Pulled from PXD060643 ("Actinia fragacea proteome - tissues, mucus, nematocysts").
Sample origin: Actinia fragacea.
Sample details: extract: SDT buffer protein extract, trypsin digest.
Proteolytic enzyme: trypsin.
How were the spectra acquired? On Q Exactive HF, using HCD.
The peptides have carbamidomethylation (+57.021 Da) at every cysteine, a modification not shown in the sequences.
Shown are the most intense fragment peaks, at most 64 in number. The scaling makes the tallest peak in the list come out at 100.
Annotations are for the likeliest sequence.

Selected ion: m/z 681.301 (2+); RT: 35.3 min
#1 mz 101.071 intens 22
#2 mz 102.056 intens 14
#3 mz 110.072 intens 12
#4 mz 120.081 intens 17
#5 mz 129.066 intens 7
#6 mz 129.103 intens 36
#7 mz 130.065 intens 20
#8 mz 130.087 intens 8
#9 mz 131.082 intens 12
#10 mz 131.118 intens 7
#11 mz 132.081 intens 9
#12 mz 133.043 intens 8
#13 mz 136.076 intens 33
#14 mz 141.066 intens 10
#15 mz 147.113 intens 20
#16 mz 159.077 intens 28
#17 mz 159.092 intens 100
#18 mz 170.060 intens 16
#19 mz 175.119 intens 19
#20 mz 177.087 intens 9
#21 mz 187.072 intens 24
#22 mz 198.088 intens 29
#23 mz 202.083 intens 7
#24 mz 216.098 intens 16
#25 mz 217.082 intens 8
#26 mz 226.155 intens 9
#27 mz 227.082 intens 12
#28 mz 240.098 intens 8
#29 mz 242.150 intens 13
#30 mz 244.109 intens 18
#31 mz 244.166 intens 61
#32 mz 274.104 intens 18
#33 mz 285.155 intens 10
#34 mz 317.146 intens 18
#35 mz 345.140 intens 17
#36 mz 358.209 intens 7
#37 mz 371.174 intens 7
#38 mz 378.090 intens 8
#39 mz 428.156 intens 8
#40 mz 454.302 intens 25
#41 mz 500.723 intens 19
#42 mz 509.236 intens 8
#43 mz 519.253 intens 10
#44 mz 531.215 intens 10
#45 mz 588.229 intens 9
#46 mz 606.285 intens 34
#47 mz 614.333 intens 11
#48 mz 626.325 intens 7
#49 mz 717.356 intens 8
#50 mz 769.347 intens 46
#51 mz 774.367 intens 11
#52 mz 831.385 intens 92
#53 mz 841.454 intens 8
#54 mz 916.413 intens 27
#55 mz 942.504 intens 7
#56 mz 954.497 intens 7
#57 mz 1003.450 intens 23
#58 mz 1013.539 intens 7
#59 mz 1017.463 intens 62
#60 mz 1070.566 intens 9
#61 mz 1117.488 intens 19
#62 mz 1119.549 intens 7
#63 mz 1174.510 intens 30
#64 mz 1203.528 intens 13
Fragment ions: {"y1 +K": 147.113, "y2 +P": 244.166, "y4 +PL": 454.302, "y5 +C": 614.333, "y6 +C": 774.367, "y7 +G": 831.385, "y8 +W": 1017.463, "y8++": 509.236, "y10 +GE": 1203.528, "b2 +AS": 159.077, "b3 +G": 216.098, "b4 +E": 345.140, "b5 +W": 531.215, "y1-H2O": 129.103, "y1-NH3": 130.087, "y2-H2O": 226.155, "y8-NH3++": 500.723, "b2-H2O": 141.066, "b3-H2O": 198.088, "a2": 131.082, "a4": 317.146, "int. GE": 187.072, "int. WG": 244.109, "int. SGE": 274.104, "int. CPL": 371.174, "int. GCC": 378.090, "immonium E": 102.056, "immonium C(cam)": 133.043, "immonium W": 159.092}
Possible identities:
1. ASGEWGCCPLPK - secure
Protein match: Progranulin-like (LOC116298313, A0A6P8IC93) | Residues: 142-153 | Peptide ends: one end was not made by the enzyme | Stretches of unproven order: A1-S2, P9-L10